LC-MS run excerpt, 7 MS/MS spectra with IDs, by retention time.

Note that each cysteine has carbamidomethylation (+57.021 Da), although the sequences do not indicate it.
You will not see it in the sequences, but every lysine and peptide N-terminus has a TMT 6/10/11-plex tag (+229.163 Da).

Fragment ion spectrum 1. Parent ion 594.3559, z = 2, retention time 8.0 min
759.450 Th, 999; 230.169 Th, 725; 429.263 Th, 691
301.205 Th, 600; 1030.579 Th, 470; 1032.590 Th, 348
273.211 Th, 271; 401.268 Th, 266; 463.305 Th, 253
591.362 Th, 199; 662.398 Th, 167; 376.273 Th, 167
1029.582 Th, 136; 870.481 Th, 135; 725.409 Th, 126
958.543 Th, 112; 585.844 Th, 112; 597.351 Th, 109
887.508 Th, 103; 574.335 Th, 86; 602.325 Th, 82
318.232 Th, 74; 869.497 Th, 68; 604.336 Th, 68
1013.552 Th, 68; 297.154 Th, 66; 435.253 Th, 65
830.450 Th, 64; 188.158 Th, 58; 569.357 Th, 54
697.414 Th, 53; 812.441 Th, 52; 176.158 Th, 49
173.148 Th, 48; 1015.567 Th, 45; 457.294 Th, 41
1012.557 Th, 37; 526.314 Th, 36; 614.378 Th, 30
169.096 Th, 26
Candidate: AQPAQSK (0.99)
Mods: only the fixed ones | Molecular formula: C46[13C]8H92N12[15N]2O15 | Calculated mass: 1186.7076 Da | Cleavages seen: 6 of 6 | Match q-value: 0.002
Annotated peaks:
* 376.273 = y1 +K
* 463.305 = y2 +S
* 591.362 = y3 +Q
* 662.398 = y4 +A
* 759.450 = y5 +P
* 887.508 = y6 +Q
* 301.205 = b1 +A
* 429.263 = b2 +Q
* 526.314 = b3 +P
* 597.351 = b4 +A
* 725.409 = b5 +Q
* 812.441 = b6 +S
* 574.335 = y3-NH3
* 869.497 = y6-H2O
* 870.481 = y6-NH3
* 435.253 = y6-H2O^2
* 273.211 = a1
* 401.268 = a2
* 569.357 = a4
* 697.414 = a5
* 585.844 = parent-NH3^2
* 169.096 = PA internal
* 297.154 = QPA internal
* 230.169 = intact tag

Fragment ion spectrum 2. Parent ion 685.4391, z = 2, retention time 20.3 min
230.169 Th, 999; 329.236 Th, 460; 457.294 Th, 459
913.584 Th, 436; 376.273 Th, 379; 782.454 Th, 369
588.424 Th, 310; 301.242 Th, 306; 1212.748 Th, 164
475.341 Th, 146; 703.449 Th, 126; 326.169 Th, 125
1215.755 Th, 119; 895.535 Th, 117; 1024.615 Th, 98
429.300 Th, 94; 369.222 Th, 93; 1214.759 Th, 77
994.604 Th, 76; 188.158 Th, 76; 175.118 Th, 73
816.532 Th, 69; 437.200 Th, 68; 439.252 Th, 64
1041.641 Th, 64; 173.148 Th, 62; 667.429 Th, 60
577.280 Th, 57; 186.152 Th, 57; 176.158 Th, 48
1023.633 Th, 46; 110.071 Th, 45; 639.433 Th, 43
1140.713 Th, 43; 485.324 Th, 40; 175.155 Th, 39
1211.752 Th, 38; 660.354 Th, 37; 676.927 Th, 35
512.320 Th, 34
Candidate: VQPLDLVK (0.99)
Mods: only the fixed ones | Molecular formula: C58[13C]8H114N12[15N]2O16 | Calculated mass: 1368.8746 Da | Cleavages seen: 7 of 7 | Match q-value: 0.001
Annotated peaks:
* 376.273 = y1 +K
* 475.341 = y2 +V
* 588.424 = y3 +L
* 703.449 = y4 +D
* 816.532 = y5 +L
* 913.584 = y6 +P
* 1041.641 = y7 +Q
* 329.236 = b1 +V
* 457.294 = b2 +Q
* 667.429 = b4 +PL
* 782.454 = b5 +D
* 895.535 = b6 +L
* 994.604 = b7 +V
* 1023.633 = y7-H2O
* 1024.615 = y7-NH3
* 512.320 = y7-H2O^2
* 301.242 = a1
* 429.300 = a2
* 639.433 = a4
* 676.927 = parent-NH3^2
* 326.169 = PLD internal
* 439.252 = PLDL internal
* 230.169 = intact tag

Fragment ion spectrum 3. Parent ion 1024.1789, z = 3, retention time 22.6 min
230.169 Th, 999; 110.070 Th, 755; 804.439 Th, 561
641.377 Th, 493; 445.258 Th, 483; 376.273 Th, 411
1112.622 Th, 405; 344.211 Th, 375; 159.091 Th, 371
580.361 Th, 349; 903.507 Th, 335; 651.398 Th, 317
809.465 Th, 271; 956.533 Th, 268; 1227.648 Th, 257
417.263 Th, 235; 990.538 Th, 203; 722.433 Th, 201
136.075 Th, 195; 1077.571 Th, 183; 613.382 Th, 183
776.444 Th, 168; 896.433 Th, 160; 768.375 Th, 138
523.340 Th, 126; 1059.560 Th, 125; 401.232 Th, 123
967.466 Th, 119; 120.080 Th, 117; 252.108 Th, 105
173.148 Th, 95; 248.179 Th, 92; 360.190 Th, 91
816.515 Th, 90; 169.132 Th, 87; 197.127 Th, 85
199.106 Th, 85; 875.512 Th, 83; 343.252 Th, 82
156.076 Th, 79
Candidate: NTPVYVSSPTWENHN[Deamidated]GVFSAAGFK at M+2 (0.90)
Mods: deamidation on N15 | Molecular formula: C135[13C]8H208N32[15N]2O41 | Calculated mass: 3067.5445 Da | Cleavages seen: 16 of 23
Annotated peaks:
* 376.273 = y1 +K
* 523.340 = y2 +F
* 580.361 = y3 +G
* 651.398 = y4 +A
* 722.433 = y5 +A
* 809.465 = y6 +S
* 956.533 = y7 +F
* 1112.622 = y9 +GV
* 1227.648 = y10 +N[Deamidated]
* 344.211 = b1 +N
* 445.258 = b2 +T
* 641.377 = b4 +PV
* 804.439 = b5 +Y
* 903.507 = b6 +V
* 990.538 = b7 +S
* 1077.571 = b8 +S
* 1059.560 = b8-H2O
* 417.263 = a2
* 613.382 = a4
* 776.444 = a5
* 875.512 = a6
* 169.132 = PV-CO internal
* 197.127 = PV internal
* 199.106 = TP internal
* 252.108 = NH internal
* 360.190 = PVY internal
* 110.070 = immonium H
* 120.080 = immonium F
* 136.075 = immonium Y
* 159.091 = immonium W
* 230.169 = intact tag

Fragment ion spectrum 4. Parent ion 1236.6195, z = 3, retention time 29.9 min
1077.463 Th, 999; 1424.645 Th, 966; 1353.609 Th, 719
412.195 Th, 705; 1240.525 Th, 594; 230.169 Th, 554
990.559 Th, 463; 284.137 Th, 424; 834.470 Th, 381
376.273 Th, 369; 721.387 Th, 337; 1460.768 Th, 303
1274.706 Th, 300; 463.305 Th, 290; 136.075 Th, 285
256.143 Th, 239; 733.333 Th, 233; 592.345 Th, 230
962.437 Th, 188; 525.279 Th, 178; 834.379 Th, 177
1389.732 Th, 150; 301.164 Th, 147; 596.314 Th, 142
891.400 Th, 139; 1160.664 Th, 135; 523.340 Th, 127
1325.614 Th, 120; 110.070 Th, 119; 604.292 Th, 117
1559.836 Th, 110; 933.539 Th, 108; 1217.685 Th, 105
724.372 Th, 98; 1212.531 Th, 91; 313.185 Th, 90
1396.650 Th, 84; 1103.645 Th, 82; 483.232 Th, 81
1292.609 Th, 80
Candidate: MNEETGADYLAPWQLAQVADGGGLGVIEESK at M+1 (0.98)
Mods: only the fixed ones | Molecular formula: C157[13C]8H258N38[15N]2O54S | Calculated mass: 3705.8602 Da | Cleavages seen: 23 of 30 | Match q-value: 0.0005
Annotated peaks:
* 376.273 = y1 +K
* 463.305 = y2 +S
* 592.345 = y3 +E
* 721.387 = y4 +E
* 834.470 = y5 +I
* 933.539 = y6 +V
* 990.559 = y7 +G
* 1103.645 = y8 +L
* 1160.664 = y9 +G
* 1217.685 = y10 +G
* 1274.706 = y11 +G
* 1389.732 = y12 +D
* 1460.768 = y13 +A
* 1559.836 = y14 +V
* 604.292 = b3 +MNE
* 733.333 = b4 +E
* 834.379 = b5 +T
* 891.400 = b6 +G
* 962.437 = b7 +A
* 1077.463 = b8 +D
* 1240.525 = b9 +Y
* 1353.609 = b10 +L
* 1424.645 = b11 +A
* 1212.531 = a9
* 1325.614 = a10
* 1396.650 = a11
* 256.143 = PW-CO internal
* 284.137 = PW internal
* 313.185 = QLA internal
* 412.195 = PWQ internal
* 483.232 = APWQ internal
* 525.279 = PWQL internal
* 596.314 = PWQLA internal
* 724.372 = PWQLAQ internal
* 136.075 = immonium Y
* 230.169 = intact tag

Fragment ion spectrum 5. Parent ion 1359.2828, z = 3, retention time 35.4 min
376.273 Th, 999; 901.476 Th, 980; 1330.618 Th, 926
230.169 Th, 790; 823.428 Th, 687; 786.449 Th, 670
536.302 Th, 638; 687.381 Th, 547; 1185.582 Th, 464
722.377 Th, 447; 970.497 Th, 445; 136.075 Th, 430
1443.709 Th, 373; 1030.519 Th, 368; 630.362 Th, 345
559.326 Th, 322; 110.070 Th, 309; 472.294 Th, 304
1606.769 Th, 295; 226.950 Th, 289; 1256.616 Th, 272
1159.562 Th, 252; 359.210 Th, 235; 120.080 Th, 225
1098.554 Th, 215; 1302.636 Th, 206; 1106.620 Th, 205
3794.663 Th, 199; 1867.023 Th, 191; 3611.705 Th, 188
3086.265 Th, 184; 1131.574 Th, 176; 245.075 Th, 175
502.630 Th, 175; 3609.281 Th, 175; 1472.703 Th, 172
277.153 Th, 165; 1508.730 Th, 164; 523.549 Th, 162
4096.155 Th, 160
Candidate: EISAGVDEEGNIYLGFDCQEM[Oxidation]TDASQFTWCK at M+1 (0.98)
Mods: oxidation on M21 | Molecular formula: C170[13C]8H266N40[15N]2O61S3 | Calculated mass: 4073.8375 Da | Cleavages seen: 21 of 30 | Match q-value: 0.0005
Annotated peaks:
* 376.273 = y1 +K
* 536.302 = y2 +C
* 722.377 = y3 +W
* 823.428 = y4 +T
* 970.497 = y5 +F
* 1098.554 = y6 +Q
* 1185.582 = y7 +S
* 1256.616 = y8 +A
* 1472.703 = y10 +TD
* 359.210 = b1 +E
* 472.294 = b2 +I
* 559.326 = b3 +S
* 630.362 = b4 +A
* 687.381 = b5 +G
* 786.449 = b6 +V
* 901.476 = b7 +D
* 1030.519 = b8 +E
* 1159.562 = b9 +E
* 1330.618 = b11 +GN
* 1443.709 = b12 +I
* 1606.769 = b13 +Y
* 1302.636 = a11
* 245.075 = DE internal
* 277.153 = IY internal
* 120.080 = immonium F
* 136.075 = immonium Y
* 230.169 = intact tag

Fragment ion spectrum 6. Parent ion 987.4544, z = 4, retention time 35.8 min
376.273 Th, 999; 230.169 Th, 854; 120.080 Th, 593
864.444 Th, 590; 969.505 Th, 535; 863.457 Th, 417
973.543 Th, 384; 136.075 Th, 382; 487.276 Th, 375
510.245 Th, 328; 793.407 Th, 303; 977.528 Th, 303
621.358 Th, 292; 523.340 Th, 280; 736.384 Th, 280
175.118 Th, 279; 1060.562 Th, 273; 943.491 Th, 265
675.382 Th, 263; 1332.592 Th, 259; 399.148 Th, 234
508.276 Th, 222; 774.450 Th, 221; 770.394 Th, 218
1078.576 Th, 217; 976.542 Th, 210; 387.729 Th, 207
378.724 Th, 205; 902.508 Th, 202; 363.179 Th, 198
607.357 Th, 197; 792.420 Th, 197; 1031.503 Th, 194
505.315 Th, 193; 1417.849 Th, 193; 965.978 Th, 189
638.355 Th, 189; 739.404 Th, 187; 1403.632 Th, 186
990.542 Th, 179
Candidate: FMLN[Deamidated]GALTIGTM[Oxidation]DGANVEMAEEAGEDNFFIFGMR at M+2 (0.90)
Mods: deamidation on N4 and oxidation on M12 | Molecular formula: C169[13C]4H263N40[15N]O56S4 | Calculated mass: 3943.7980 Da | Cleavages seen: 14 of 33
Annotated peaks:
* 175.118 = y1 +R
* 363.179 = y3 +GM
* 510.245 = y4 +F
* 770.394 = y6 +FI
* 1031.503 = y8 +NF
* 1332.592 = y11 +GED
* 1403.632 = y12 +A
* 508.276 = b2 +FM
* 621.358 = b3 +L
* 736.384 = b4 +N[Deamidated]
* 793.407 = b5 +G
* 864.444 = b6 +A
* 977.528 = b7 +L
* 1078.576 = b8 +T
* 1060.562 = b8-H2O
* 120.080 = immonium F
* 230.169 = intact tag

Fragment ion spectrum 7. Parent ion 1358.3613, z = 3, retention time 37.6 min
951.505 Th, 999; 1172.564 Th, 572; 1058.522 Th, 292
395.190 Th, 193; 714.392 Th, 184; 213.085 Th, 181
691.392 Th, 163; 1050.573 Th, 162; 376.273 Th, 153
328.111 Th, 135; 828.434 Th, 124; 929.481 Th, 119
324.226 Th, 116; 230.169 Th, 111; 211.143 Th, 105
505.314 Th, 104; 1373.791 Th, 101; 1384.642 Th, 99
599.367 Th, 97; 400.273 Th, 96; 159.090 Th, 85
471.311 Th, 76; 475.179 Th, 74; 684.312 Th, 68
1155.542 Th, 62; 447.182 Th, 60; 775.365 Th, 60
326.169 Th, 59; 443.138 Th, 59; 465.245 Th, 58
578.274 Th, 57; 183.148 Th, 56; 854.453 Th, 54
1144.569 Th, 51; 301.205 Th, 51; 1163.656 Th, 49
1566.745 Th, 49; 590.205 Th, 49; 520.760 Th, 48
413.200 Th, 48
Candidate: AVAQDNTENPDLSIIWIDPDDFPLLVPYWEK at M+1 (0.99)
Mods: only the fixed ones | Molecular formula: C184[13C]8H285N39[15N]2O56 | Calculated mass: 4071.0923 Da | Cleavages seen: 18 of 30 | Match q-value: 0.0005
Annotated peaks:
* 376.273 = y1 +K
* 505.314 = y2 +E
* 691.392 = y3 +W
* 854.453 = y4 +Y
* 951.505 = y5 +P
* 1050.573 = y6 +V
* 1163.656 = y7 +L
* 1373.791 = y9 +PL
* 301.205 = b1 +A
* 400.273 = b2 +V
* 471.311 = b3 +A
* 599.367 = b4 +Q
* 714.392 = b5 +D
* 828.434 = b6 +N
* 929.481 = b7 +T
* 1058.522 = b8 +E
* 1172.564 = b9 +N
* 1384.642 = b11 +PD
* 1155.542 = b9-NH3
* 1566.745 = b13-H2O
* 1144.569 = a9
* 183.148 = PL-CO internal
* 211.143 = PL internal
* 213.085 = PD internal
* 324.226 = PLL internal
* 326.169 = PDL internal
* 328.111 = DPD internal
* 413.200 = PDLS internal
* 443.138 = DPDD internal
* 475.179 = PDDF internal
* 159.090 = immonium W
* 230.169 = intact tag

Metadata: Peptides were produced with trypsin as the protease. Tandem mass spectra were obtained by HCD.